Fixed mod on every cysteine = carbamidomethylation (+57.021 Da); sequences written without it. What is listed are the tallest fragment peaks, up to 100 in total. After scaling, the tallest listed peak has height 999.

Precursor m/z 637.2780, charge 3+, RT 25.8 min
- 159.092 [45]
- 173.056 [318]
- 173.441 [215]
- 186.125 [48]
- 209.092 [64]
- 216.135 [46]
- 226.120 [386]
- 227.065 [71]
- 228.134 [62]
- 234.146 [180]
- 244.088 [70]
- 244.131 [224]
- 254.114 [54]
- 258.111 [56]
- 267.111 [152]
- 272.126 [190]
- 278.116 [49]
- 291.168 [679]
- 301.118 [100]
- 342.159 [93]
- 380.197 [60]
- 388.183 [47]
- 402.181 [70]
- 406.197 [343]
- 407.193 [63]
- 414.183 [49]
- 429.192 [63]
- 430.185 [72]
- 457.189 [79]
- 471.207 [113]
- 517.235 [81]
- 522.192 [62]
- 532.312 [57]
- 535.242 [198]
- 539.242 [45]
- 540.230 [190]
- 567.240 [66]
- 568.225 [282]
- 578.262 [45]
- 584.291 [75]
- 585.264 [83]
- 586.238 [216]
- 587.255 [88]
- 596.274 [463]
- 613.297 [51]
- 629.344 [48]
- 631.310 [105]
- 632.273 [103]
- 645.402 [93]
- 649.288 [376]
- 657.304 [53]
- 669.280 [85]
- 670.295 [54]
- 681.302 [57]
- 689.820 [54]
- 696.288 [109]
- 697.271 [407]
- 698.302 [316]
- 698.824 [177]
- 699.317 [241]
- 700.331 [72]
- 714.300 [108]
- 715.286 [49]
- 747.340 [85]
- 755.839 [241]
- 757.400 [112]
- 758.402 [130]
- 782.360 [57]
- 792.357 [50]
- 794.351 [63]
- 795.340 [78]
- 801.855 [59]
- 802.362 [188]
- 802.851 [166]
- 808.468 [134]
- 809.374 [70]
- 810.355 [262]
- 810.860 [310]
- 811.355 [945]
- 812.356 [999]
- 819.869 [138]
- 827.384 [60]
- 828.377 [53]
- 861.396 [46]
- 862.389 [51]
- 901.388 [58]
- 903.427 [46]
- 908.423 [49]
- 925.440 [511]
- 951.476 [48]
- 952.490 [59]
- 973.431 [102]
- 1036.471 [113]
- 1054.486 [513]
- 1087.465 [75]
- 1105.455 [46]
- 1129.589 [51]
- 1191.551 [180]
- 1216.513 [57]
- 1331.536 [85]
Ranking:
- DGVQDGFHEIYNEDGSK (confidence 99%)
Formula: C81H116N22O32 | Error: -0.2 ppm | Bond coverage: 12 of 16 | Residues whose order the peaks leave open: D1-G2, D5-F7, S16-K17
Explained peaks: 173.056: b2+; 216.135: y2-H2O+; 234.146: y2+; 244.131: a3+; 254.114: b3-H2O+; 267.111: internal-HE; 272.126: b3+; 278.116: internal-YN; 291.168: y3+; 301.118: internal-QDG; 342.159: internal-GFH; 380.197: internal-HEI; 388.183: y4-H2O+; 406.197: y4+; 414.183: internal-FHE; 457.189: internal-DGFH; 471.207: internal-GFHE; 517.235: y5-H2O+; 522.192: internal-YNED; 535.242: y5+; 587.255: y10-H2O++; 596.274: y10++; 649.288: y6+; 689.820: y12-NH3++; 755.839: y13++; 794.351: y7-H2O+; 795.340: y7-NH3+; 810.355: b14++; 810.860: y14-H2O++; 811.355: y14-NH3++; 812.356: y7+; 819.869: y14++; 908.423: y8-NH3+; 925.440: y8+; 1036.471: y9-H2O+; 1054.486: y9+; 1191.551: y10+

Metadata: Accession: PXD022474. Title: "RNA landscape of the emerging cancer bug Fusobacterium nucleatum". The sample originates from Fusobacterium nucleatum subsp. nucleatum ATCC 23726. Sample conditions: strain: ATCC 23726. The proteins were cleaved with trypsin. Mass spectrometer: Orbitrap Fusion. Fragmentation method: HCD.